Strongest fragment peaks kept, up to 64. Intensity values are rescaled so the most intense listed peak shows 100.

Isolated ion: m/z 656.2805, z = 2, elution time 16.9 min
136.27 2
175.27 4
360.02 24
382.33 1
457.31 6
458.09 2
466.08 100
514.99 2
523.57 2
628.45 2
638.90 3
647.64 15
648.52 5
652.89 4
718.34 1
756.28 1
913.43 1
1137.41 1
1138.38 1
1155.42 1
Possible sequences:
* YCDPDSYHRR	0.90
Precursor mass error: +0.2 ppm | Explained intensity: 81% | Backbone bonds with an ion: 3 of 9 | Protein match: Splicing factor U2AF 65 kDa subunit (U2af2, P26369) | Precursor neutral mass: 1310.546 Da
Fragment ions: 175.27: y1, 360.02: y5^2, 466.08: y7^2, 647.64: precursor-H2O^2, 1137.41: b9, 1138.38: b9 iso1

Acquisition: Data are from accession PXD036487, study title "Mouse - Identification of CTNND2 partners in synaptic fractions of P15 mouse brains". The sample comes from Mus musculus. Sample details: strain: Swiss; material: brain synaptic membrane fraction; time: postnatal day 15. The digestion used trypsin. The spectra come from Orbitrap Fusion, and fragmentation was by HCD. The fragment scans are low resolution (about ±0.5 m/z).